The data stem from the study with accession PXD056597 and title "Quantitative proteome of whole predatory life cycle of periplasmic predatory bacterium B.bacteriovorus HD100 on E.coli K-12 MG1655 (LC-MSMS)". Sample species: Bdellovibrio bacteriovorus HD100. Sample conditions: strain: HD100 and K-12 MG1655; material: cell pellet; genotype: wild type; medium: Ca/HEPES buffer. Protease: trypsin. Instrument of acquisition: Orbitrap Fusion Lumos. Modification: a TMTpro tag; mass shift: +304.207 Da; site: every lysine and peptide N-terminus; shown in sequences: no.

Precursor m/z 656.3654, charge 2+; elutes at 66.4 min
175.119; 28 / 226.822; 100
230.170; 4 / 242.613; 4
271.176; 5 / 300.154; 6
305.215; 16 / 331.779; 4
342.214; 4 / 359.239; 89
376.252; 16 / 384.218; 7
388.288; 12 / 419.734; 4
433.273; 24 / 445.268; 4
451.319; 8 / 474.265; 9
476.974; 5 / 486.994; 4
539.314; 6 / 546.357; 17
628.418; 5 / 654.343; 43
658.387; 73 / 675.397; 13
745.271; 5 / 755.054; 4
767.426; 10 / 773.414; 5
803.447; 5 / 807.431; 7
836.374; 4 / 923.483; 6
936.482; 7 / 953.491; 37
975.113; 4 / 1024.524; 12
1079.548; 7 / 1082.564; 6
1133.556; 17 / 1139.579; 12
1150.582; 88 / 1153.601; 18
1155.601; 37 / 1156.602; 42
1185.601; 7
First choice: AYDLADAIR - confident
Modifications: only the fixed ones
Molecular formula: C52[13C]7H95N13[15N]2O18
Error: +0.6 ppm
Matched intensity: 43%
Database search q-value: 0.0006
From protein: ATP-dependent 6-phosphofructokinase (pfkA, Q6MI00)
Protein positions: 237-245
Organism: Bdellovibrio bacteriovorus
Precursor neutral mass: 1310.716 Da
Residues whose order the peaks leave open: none
What each peak is:
175.119; 28 (y1) / 226.822; 100 (unassigned)
230.170; 4 (unassigned) / 242.613; 4 (unassigned)
271.176; 5 (y2-NH3) / 300.154; 6 (int DLA)
305.215; 16 (intact tag) / 331.779; 4 (unassigned)
342.214; 4 (y3-NH3) / 359.239; 89 (y3)
376.252; 16 (b1) / 384.218; 7 (unassigned)
388.288; 12 (unassigned) / 419.734; 4 (unassigned)
433.273; 24 (unassigned) / 445.268; 4 (unassigned)
451.319; 8 (unassigned) / 474.265; 9 (y4)
476.974; 5 (unassigned) / 486.994; 4 (unassigned)
539.314; 6 (b2) / 546.357; 17 (unassigned)
628.418; 5 (unassigned) / 654.343; 43 (b3)
658.387; 73 (y6) / 675.397; 13 (unassigned)
745.271; 5 (unassigned) / 755.054; 4 (unassigned)
767.426; 10 (b4) / 773.414; 5 (y7)
803.447; 5 (unassigned) / 807.431; 7 (unassigned)
836.374; 4 (unassigned) / 923.483; 6 (unassigned)
936.482; 7 (y8) / 953.491; 37 (b6)
975.113; 4 (unassigned) / 1024.524; 12 (b7)
1079.548; 7 (unassigned) / 1082.564; 6 (unassigned)
1133.556; 17 (unassigned) / 1139.579; 12 (unassigned)
1150.582; 88 (unassigned) / 1153.601; 18 (unassigned)
1155.601; 37 (unassigned) / 1156.602; 42 (unassigned)
1185.601; 7 (unassigned)